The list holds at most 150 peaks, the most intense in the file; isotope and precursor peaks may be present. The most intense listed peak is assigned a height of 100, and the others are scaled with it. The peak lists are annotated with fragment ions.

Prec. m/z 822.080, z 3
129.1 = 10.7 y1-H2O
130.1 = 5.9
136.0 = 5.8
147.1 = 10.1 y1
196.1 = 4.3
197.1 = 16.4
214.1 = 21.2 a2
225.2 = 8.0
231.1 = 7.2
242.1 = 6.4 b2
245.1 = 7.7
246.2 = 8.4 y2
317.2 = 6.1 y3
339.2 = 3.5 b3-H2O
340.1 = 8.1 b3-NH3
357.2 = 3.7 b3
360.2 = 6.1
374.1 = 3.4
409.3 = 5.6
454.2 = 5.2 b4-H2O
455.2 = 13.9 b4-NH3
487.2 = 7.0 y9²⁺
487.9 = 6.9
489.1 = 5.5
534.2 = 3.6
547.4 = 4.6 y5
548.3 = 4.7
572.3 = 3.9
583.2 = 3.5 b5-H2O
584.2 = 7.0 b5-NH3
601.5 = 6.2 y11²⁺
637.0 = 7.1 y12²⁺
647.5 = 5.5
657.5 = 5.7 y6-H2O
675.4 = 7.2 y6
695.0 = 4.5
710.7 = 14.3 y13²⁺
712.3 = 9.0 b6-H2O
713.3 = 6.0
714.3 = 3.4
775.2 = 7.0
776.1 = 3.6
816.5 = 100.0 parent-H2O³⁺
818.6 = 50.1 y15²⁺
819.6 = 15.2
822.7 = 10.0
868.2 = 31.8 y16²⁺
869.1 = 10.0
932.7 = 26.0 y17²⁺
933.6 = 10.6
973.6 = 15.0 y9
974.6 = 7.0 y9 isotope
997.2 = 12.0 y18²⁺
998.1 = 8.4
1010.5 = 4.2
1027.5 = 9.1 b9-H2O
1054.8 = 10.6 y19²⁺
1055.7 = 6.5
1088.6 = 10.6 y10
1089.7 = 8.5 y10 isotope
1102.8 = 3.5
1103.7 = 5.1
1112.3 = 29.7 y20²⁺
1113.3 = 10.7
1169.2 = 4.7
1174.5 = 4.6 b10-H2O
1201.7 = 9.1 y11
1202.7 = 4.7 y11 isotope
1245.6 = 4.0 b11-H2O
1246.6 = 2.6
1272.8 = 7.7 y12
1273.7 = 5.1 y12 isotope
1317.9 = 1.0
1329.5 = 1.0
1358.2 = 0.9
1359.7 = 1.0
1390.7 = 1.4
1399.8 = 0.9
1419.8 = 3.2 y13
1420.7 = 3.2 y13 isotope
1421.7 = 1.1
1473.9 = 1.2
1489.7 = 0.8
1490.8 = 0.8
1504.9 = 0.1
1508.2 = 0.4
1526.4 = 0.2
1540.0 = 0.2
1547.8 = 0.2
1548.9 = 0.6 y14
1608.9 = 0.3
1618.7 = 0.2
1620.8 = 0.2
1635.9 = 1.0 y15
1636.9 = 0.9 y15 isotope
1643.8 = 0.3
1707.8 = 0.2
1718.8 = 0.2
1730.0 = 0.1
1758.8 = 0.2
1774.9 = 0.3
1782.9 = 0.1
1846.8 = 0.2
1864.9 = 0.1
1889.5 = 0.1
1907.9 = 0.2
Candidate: QLDDEEVSEFALDGLKQVMAVK
Chance of being right: 99%
Formula: C107H174N26O38S; Taxon: Mus musculus; Order not shown by the fragments: Q1-L2, G14-K16, V18-M19

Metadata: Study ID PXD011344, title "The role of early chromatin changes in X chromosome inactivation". Source species: Mus musculus. Sample conditions: strain: TX1072 female embryonic stem cell line or derived clone; material: embryonic stem cell nuclear extract; extract: anti-FLAG immunoprecipitation, on-bead digest. The digesting enzyme was trypsin. The measurements used Orbitrap Fusion as the mass spectrometer and HCD for fragmentation. Fragment m/z values are accurate only to about 0.5.